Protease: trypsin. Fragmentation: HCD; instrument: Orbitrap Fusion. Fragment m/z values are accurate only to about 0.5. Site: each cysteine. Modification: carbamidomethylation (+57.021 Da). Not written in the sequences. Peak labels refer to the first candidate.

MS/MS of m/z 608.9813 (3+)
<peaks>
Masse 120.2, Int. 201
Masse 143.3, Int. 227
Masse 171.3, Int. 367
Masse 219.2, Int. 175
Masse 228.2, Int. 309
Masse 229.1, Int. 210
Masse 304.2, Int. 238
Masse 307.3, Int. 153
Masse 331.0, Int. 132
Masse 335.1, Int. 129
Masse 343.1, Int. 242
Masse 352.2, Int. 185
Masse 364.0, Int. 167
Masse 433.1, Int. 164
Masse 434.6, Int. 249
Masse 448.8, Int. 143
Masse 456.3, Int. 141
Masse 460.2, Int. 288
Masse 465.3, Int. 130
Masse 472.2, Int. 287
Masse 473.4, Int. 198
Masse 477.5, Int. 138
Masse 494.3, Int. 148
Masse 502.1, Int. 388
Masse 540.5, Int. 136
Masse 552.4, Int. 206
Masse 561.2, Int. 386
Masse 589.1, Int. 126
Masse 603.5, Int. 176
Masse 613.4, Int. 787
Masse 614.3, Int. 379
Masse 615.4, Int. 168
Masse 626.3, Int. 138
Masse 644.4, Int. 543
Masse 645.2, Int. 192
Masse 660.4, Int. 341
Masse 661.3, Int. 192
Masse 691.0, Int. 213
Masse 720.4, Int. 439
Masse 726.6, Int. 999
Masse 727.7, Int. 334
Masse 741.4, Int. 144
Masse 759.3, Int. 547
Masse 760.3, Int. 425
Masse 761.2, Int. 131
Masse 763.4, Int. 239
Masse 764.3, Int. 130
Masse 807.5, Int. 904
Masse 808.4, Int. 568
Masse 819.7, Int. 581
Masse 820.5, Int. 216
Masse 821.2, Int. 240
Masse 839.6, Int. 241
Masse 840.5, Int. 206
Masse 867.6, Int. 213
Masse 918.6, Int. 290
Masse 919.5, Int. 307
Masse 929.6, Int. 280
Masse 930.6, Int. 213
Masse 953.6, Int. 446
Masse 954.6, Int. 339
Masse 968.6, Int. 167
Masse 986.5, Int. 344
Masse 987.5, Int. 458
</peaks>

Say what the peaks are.
- y3, 343.1
- y4, 472.2
- y6, 644.4
- y7, 759.3
- y9, 929.6
- y9^2, 465.3
- y10, 986.5
- b5, 613.4
- b5^2, 307.3
- b6^2, 364.0
- b7, 839.6
- b8^2, 448.8
- b9, 953.6
- b9^2, 477.5
- y2-H2O or a2, 228.2
- y9-H2O^2 or a4, 456.3
- b5 isotope, 614.3
- y6 isotope, 645.2
- y9 isotope, 930.6
- b9 isotope, 954.6

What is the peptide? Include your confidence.
1) RVPMEILGGLDGDEPAR: 0.99

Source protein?
Uncharacterized protein (BK022_07870, A0A1S1P7I6), residues 31 to 47.

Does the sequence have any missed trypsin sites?
1, on the C-terminal side of R1.